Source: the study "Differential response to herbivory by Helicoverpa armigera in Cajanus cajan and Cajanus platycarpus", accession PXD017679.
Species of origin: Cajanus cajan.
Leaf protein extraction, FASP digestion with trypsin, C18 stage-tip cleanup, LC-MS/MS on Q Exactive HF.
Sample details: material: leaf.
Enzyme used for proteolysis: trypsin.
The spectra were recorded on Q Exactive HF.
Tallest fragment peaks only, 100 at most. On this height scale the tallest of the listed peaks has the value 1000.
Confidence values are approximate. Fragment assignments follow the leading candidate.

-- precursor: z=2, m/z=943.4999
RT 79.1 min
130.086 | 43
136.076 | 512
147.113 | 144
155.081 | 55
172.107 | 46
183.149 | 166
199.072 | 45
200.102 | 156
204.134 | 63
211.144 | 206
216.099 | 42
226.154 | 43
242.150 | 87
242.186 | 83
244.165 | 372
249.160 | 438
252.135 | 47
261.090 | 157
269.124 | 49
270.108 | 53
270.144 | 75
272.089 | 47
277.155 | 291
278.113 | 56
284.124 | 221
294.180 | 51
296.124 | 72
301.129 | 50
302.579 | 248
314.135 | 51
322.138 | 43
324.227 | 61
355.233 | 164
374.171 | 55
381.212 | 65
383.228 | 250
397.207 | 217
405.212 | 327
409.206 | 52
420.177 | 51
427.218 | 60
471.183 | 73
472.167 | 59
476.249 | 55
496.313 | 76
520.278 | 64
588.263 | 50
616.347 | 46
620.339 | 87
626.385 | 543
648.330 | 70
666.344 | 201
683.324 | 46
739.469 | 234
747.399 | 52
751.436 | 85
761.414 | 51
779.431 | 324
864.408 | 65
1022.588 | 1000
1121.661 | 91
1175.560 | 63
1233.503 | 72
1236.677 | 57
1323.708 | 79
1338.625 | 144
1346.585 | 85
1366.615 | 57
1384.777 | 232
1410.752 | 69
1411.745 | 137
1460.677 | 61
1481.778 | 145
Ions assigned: 147.113 -> y1; 244.165 -> y2; 626.385 -> y6; 739.469 -> y7; 1022.588 -> y10; 1121.661 -> y11; 1236.677 -> y12; 1323.708 -> y13; 1410.752 -> y14; 1481.778 -> y15; 277.155 -> b2; 405.212 -> b3; 476.249 -> b4; 864.408 -> b8; 130.086 -> y1-NH3; 226.154 -> y2-H2O; 249.160 -> a2; 172.107 -> internal-QA-CO; 183.149 -> internal-LP-CO; 200.102 -> internal-QA; 211.144 -> internal-LP; 242.150 -> internal-LQ; 252.135 -> internal-PTA-H2O; 270.144 -> internal-PTA; 284.124 -> internal-PAD; 383.228 -> internal-LPTA; 397.207 -> internal-PADL; 427.218 -> internal-DLPT; 136.076 -> Y immonium
First choice: YLQASSDVPADLPTALPK
Estimated probability: 99%
Modifications: none
Formula: C85H136N20O28
Precursor error: +1.0 ppm
Matched intensity: 62%
Cleavages seen: 11 of 17
From protein: Glucose-6-phosphate isomerase (KK1_019183, A0A151TC03)
Protein's organism: Cajanus cajan
Order not shown by the fragments: Y1-L2, P9-D11, P13-L16